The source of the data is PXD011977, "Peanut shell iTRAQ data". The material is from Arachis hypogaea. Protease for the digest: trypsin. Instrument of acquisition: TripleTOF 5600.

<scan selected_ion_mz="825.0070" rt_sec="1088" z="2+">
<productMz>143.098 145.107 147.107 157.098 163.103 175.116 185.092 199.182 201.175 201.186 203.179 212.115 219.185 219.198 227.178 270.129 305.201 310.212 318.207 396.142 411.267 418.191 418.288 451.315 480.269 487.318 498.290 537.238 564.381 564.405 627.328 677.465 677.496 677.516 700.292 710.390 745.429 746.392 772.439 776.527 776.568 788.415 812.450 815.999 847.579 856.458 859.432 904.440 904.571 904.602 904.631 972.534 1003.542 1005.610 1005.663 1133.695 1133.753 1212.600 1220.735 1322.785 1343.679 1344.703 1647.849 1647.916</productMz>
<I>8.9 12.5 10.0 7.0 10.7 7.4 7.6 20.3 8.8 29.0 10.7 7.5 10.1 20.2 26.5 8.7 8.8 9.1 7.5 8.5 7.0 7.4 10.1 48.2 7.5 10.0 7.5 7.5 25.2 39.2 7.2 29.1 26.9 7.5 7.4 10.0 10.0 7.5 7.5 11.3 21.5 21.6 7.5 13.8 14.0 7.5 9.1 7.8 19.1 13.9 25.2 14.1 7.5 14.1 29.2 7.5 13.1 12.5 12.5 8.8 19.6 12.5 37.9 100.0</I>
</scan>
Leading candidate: ILTTSQTGAVIIK[iTRAQ8plex] [99%]
Modifications: an iTRAQ 8-plex tag on K13 | Molecular formula: C67[13C]7H133N18[15N]O22 | Calculated mass: 1648.0078 Da | Intensity explained: 33% | Backbone bonds with an ion: 9 of 12 | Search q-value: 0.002 | Measured neutral mass: 1647.999 Da | Stretches of unproven order: S5-Q6
Annotation: 199.182 [a2], 227.178 [b2], 310.212 [b3-H2O], 411.267 [b4-H2O], 418.191 [internal TTSQ], 451.315 [y1], 498.290 [b5-H2O], 564.405 [y2], 627.328 [b6-NH3], 677.496 [y3], 776.568 [y4], 815.999 [p-H2O²⁺], 847.579 [y5], 856.458 [b9-NH3], 904.602 [y6], 972.534 [b10], 1005.663 [y7], 1220.735 [y9]